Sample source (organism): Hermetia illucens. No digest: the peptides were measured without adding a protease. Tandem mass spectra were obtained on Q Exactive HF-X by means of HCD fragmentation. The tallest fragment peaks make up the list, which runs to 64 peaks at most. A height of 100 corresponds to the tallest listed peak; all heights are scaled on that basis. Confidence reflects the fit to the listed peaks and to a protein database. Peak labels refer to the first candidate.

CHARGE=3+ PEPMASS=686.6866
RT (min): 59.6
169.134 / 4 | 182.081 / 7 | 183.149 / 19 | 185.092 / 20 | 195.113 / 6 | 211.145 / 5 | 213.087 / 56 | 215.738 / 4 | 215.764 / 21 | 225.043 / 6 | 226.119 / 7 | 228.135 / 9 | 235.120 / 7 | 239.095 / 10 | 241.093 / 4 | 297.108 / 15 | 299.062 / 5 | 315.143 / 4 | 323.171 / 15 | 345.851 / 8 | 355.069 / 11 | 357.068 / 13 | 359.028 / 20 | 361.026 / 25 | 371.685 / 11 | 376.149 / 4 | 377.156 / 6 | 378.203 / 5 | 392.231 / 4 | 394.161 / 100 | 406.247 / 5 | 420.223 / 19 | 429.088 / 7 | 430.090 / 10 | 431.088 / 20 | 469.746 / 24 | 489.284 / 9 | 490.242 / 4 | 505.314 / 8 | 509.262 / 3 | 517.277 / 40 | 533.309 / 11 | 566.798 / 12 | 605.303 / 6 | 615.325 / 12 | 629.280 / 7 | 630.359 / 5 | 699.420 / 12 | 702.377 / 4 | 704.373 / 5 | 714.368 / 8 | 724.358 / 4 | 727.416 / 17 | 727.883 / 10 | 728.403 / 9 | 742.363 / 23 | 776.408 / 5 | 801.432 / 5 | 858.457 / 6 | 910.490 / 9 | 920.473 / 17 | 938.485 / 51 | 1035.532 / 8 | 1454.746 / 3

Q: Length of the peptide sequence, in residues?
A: The peptide has 19 residues.

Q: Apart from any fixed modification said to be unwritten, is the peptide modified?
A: Negative.

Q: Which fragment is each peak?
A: y1 +Y (182.081); y2 +D (297.108); y3 +P (394.161); b2 +HP (235.120); b6 (629.280); b6++ (315.143); b7 +L (742.363); b7++ (371.685); b9 +PV (938.485); b9++ (469.746); b10 +P (1035.532); b11++ +P (566.798); b12++ +P (615.325); b14 +PQ (1454.746); b14++ (727.883); b15++ +P (776.408); y3-H2O (376.149); b7-H2O (724.358); b9-H2O (920.473); b10-H2O++ (509.262); a7 (714.368); a9 (910.490); internal-PPQ (323.171); internal-PPPQ (420.223); internal-PPPPQ (517.277); internal-PPQPI (533.309); internal-PEGAHL (605.303); internal-PPPQPI (630.359)

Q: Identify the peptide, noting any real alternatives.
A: HPEGAHLPVPPPPQPIPDY
Estimated confidence: 99%

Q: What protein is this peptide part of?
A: Pupal cuticle protein Edg-78E (HERILL_LOCUS13155, A0A7R8V147), residues 90 to 108; it is shared, with other genes numbering 1.